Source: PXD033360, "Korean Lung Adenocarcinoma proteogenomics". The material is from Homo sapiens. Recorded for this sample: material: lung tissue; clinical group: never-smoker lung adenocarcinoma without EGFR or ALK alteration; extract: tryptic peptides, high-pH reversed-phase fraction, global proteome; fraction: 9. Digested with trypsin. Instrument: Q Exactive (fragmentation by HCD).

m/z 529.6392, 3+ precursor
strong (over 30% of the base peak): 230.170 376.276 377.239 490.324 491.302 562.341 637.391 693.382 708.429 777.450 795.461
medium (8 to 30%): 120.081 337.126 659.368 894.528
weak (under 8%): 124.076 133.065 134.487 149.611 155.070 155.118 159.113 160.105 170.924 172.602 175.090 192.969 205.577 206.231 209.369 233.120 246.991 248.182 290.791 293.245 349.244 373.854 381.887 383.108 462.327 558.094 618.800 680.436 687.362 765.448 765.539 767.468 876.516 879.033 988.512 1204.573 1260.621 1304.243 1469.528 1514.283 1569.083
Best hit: (+229.16)-FLFASVMADK(+229.16) (99%)
Modified residues: a TMT 6/10/11-plex tag on the N-terminus and a TMT 6/10/11-plex tag on K10
Backbone bonds with an ion: 9 of 9
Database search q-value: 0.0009
From protein: Sortilin (SORT1, Q99523)
Species: Homo sapiens
Precursor neutral mass: 1585.896 Da
Residues whose order the peaks leave open: none
Peak labels:
ion	m/z
Imm-F	120.081
tag ion	230.170
a1	349.244
y1	376.276
b1	377.239
a2	462.327
b2	490.324
y2	491.302
y3	562.341
b3	637.391
a4	680.436
y4	693.382
b4	708.429
a5	767.468
b5-H2O	777.450
b5	795.461
b6-H2O	876.516
b6	894.528